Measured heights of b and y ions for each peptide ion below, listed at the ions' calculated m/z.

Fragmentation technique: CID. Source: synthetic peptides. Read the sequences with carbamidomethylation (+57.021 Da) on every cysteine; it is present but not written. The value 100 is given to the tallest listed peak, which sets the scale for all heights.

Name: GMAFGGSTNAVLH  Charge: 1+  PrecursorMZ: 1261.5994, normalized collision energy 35
407.175,1 b4;
439.266,2 y4;
464.196,4 b5;
521.218,4 b6;
553.309,4 y5;
608.250,10 b7;
654.357,12 y6;
709.297,4 b8;
741.389,4 y7;
798.410,9 y8;
823.340,4 b9;
855.432,22 y9;
894.377,19 b10;
993.446,55 b11;
1002.500,30 y10;
1073.537,27 y11;
1106.530,100 b12;
1204.578,9 y12

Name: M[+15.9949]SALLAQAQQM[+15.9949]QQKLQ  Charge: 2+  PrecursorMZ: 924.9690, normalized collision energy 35
306.112,3 b3;
388.255,7 y3;
419.196,6 b4;
516.314,4 y4;
532.280,11 b5;
603.317,10 b6;
644.373,6 y5;
715.875,1 y12^2+;
731.376,25 b7;
772.417,3 y13^2+;
791.408,11 y6;
795.392,24 b14^2+;
802.413,14 b8;
807.935,2 y14^2+;
851.451,1 y15^2+;
851.934,100 b15^2+;
930.471,6 b9;
1047.525,13 y8;
1058.530,19 b10;
1118.562,20 y9;
1205.565,9 b11;
1246.621,14 y10;
1317.658,26 y11;
1333.624,8 b12;
1430.742,8 y12;
1461.682,15 b13;
1543.826,2 y13;
1589.777,4 b14

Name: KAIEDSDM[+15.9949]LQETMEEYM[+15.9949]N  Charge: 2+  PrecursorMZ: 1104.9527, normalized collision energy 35
442.266,4 b4;
443.159,10 y3;
557.293,4 b5;
572.202,4 y4;
644.325,4 b6;
701.245,8 y5;
754.834,29 b13^2+;
759.352,8 b7;
819.355,5 b14^2+;
832.285,12 y6;
883.877,8 b15^2+;
906.387,11 b8;
933.333,25 y7;
965.408,14 b16^2+;
1019.471,27 b9;
1038.926,100 b17^2+;
1062.375,21 y8;
1147.530,31 b10;
1190.434,12 y9;
1276.573,29 b11;
1303.518,8 y10;
1377.620,19 b12;
1450.553,6 y11;
1508.661,26 b13;
1565.580,1 y12;
1637.703,19 b14;
1652.612,4 y13;
1766.746,21 b15;
1767.639,8 y14;
1896.682,2 y15;
1929.809,13 b16

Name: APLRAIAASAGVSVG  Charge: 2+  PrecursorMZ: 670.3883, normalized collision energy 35
262.140,14 y3;
418.230,7 y5;
438.282,7 b4;
461.777,2 b10^2+;
489.267,10 y6;
490.288,24 b11^2+;
509.319,10 b5;
529.801,2 y12^2+;
539.822,71 b12^2+;
576.299,48 y7;
583.338,74 b13^2+;
622.404,43 b6;
632.872,100 b14^2+;
634.870,7 y14^2+;
647.336,19 y8;
693.441,31 b7;
718.373,12 y9;
764.478,60 b8;
831.457,2 y10;
851.510,24 b9;
922.547,31 b10;
979.568,19 b11;
1078.637,81 b12;
1165.669,12 b13

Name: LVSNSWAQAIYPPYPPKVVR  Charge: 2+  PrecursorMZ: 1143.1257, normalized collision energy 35
598.404,1 y5;
695.456,22 y6;
758.383,1 b7;
858.520,3 y7;
886.442,1 b8;
936.512,2 y16^2+;
955.572,5 y8;
957.001,3 b17^2+;
957.479,5 b9;
993.533,2 y17^2+;
1037.049,4 y18^2+;
1052.625,100 y9;
1056.070,1 b19^2+;
1070.563,7 b10;
1215.688,41 y10;
1233.626,8 b11;
1328.772,10 y11;
1330.679,3 b12;
1399.810,10 y12;
1527.868,6 y13;
1590.795,3 b14;
1598.905,4 y14

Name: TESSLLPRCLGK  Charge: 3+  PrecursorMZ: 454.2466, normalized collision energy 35
231.098,12 b2;
422.247,1 y7^2+;
442.745,6 b8^2+;
478.789,2 y8^2+;
522.761,5 b9^2+;
565.821,100 y10^2+;
607.814,1 b11^2+;
630.342,4 y11^2+

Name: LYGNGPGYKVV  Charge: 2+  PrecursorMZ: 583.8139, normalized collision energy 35
217.155,7 y2;
277.155,22 b2;
283.171,2 y5^2+;
334.176,6 b3;
345.250,17 y3;
445.740,6 y9^2+;
448.219,15 b4;
475.740,6 b9^2+;
505.241,6 b5;
508.313,6 y4;
525.274,61 b10^2+;
527.272,52 y10^2+;
565.334,100 y5;
602.293,4 b6;
662.387,19 y6;
719.409,19 y7;
822.378,6 b8;
833.452,9 y8;
890.473,87 y9;
950.473,24 b9;
1049.542,6 b10;
1053.536,6 y10

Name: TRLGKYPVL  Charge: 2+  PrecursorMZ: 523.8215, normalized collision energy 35
231.170,2 y2;
258.156,6 b2;
328.223,21 y3;
360.214,4 b6^2+;
371.240,3 b3;
395.247,7 y7^2+;
408.740,12 b7^2+;
428.262,4 b4;
458.274,100 b8^2+;
491.286,46 y4;
556.357,21 b5;
719.420,44 b6;
789.487,3 y7

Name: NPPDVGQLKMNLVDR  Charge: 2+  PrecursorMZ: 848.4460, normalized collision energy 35
389.214,1 y3;
424.183,3 b4;
494.784,1 y8^2+;
502.298,2 y4;
523.251,2 b5;
580.273,1 b6;
587.324,1 y10^2+;
616.341,7 y5;
636.858,18 y11^2+;
694.372,4 y12^2+;
703.877,2 b13^2+;
708.331,2 b7;
742.898,56 y13^2+;
747.382,13 y6;
791.424,100 y14^2+;
821.415,7 b8;
875.477,9 y7;
949.510,3 b9;
988.561,7 y8;
1080.551,2 b10;
1116.619,2 y9;
1173.641,18 y10;
1194.594,1 b11;
1272.709,14 y11;
1307.678,1 b12;
1387.736,8 y12;
1406.746,3 b13;
1484.789,18 y13;
1521.773,13 b14

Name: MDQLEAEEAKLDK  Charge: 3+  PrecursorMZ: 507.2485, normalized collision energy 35
247.075,8 b2;
287.682,2 y5^2+;
375.133,9 b3;
416.724,2 y7^2+;
452.243,13 y8^2+;
488.217,5 b4;
516.764,9 y9^2+;
573.306,32 y10^2+;
574.356,6 y5;
617.260,2 b5;
629.803,11 b11^2+;
637.335,50 y11^2+;
687.316,3 b12^2+;
688.297,2 b6;
694.849,100 y12^2+;
703.398,2 y6;
903.478,1 y8

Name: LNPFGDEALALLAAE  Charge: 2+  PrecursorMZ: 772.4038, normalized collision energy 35
219.098,4 y2;
228.134,2 b2;
290.135,18 y3;
403.219,38 y4;
472.255,11 b4;
516.303,64 y5;
529.277,7 b5;
587.340,82 y6;
644.304,22 b6;
700.424,38 y7;
844.384,24 b8;
900.504,18 y9;
957.468,98 b9;
1015.531,20 y10;
1028.505,100 b10;
1072.552,20 y11;
1141.589,93 b11;
1254.673,53 b12;
1316.673,11 y13;
1325.710,44 b13;
1396.747,11 b14

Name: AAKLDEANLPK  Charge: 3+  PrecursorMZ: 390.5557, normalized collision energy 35
143.081,11 b2;
147.113,5 y1;
236.150,6 y4^2+;
244.166,23 y2;
250.147,12 b5^2+;
271.176,2 b3;
271.668,10 y5^2+;
314.669,24 b6^2+;
336.190,18 y6^2+;
350.187,33 b7^2+;
357.250,25 y3;
384.261,3 b4;
407.209,10 b8^2+;
450.245,6 y8^2+;
463.751,21 b9^2+;
471.293,70 y4;
499.287,11 b5;
512.277,5 b10^2+;
514.293,100 y9^2+;
542.330,31 y5;
549.811,33 y10^2+;
628.330,24 b6;
671.372,5 y6;
699.367,7 b7;
813.410,5 b8

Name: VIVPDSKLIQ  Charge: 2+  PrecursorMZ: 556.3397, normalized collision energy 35
213.160,24 b2;
312.228,25 b3;
400.729,14 y7^2+;
426.763,7 b8^2+;
450.263,36 y8^2+;
483.305,9 b9^2+;
501.340,4 y4;
506.806,3 y9^2+;
524.308,8 b5;
703.398,1 y6;
800.451,100 y7;
852.519,4 b8;
899.520,20 y8;
965.603,13 b9